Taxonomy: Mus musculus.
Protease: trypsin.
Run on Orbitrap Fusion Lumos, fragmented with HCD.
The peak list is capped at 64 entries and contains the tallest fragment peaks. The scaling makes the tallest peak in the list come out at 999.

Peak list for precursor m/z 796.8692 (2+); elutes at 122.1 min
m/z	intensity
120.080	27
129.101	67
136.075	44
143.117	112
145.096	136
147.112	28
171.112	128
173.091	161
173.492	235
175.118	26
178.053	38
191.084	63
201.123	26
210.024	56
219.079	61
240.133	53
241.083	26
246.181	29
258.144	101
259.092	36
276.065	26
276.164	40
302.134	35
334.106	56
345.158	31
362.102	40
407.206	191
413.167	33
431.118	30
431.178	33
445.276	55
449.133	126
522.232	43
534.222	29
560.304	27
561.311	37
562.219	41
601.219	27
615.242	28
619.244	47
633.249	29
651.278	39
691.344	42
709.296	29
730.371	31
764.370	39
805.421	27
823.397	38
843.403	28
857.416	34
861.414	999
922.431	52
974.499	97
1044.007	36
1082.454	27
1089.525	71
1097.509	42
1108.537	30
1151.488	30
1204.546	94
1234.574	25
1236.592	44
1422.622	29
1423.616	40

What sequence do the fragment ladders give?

Precursor m/z 796.8692, charge 2+, neutral mass 1591.724 Da.

y ladder (C-terminus first), start = water + proton (19.018):
y 407.206: +388.188 = residues not identified by this step
y 522.232: +115.026 = D
y 651.278: +129.046 = E
y 764.370: +113.092 = L/I
y 861.414: +97.044 = P
y 974.499: +113.085 = L/I
y 1089.525: +115.026 = D
y 1204.546: +115.021 = D
y 1422.622: +218.076 = maybe A + M(+15.99), or M + S; order not shown
How far from the last y ion to MH+? 170.11 = maybe A + V, or G + L/I; order not shown

b ladder, read from the N-terminal end, beginning with a proton (1.007):
b2 171.112: +170.105 = maybe A + V, or G + L/I; order not shown
b3 258.144: +87.032 = S
b 619.244: +361.100 = residues not identified by this step

b 258.144 plus y 1204.546 differs from the neutral mass plus two protons by 131.05 = M

From these steps alone: {170.105}SMDDLPLED{388.188}. I and L are not distinguished.

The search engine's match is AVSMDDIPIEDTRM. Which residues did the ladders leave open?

170.105: AV, 170.106 by calculation
388.188: TRM, 388.189 by calculation
Its calculated mass is 1591.722 Da, and the precursor gives 1591.724.

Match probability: 0.99
What each peak is: a2 143.117, b2 171.112, internal SM-CO 191.084, internal SM 219.079, b3-H2O 240.133, b3 258.144, internal SMD 334.106, internal MDD 362.102, y3 407.206, internal SMDD 449.133, y4 522.232, b6-H2O 601.219, b6 619.244, y5 651.278, y6 764.370, y7-H2O 843.403, y7 861.414, y8 974.499, y9 1089.525, y10 1204.546, y12 1422.622, y12 isotope 1423.616